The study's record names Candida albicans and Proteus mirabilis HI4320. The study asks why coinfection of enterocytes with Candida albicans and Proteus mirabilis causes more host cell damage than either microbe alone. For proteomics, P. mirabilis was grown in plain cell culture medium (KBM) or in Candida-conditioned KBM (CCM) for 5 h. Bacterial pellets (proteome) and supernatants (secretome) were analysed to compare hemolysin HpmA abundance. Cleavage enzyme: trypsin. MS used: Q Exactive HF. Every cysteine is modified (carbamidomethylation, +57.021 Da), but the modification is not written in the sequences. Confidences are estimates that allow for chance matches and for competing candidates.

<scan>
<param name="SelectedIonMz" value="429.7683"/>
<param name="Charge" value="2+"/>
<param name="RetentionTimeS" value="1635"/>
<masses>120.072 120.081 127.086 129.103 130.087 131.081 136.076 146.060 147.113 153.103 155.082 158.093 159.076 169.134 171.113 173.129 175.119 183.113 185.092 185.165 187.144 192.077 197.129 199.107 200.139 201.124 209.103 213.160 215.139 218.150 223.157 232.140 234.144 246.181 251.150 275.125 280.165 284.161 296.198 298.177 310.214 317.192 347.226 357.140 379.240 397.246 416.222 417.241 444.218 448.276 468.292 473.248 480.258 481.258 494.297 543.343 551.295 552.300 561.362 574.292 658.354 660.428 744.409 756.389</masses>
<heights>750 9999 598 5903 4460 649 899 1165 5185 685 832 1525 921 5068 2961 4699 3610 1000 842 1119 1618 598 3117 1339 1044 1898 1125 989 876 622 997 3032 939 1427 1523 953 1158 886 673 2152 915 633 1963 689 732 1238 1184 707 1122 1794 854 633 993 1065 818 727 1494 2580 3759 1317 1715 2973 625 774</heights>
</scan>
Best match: TPVLTTVK
Conf.: 99%
PTMs: none; Precursor error: -0.2 ppm; Explained intensity: 34%; Cleavages seen: 7 of 7; Source protein: Aminotransferase (aspC, B4EVB7); Protein's organism: Proteus mirabilis; Measured neutral mass: 857.522 Da; Stretches of unproven order: none
Marked peaks:
y1-H2O: 129.103
y1-NH3: 130.087
y1: 147.113
a2: 171.113
b2: 199.107
y2: 246.181
b3-H2O: 280.165
b3: 298.177
PVL internal: 310.214
y3: 347.226
y7^2: 379.240
y4: 448.276
b5-H2O: 494.297
y5-H2O: 543.343
y5: 561.362
y6: 660.428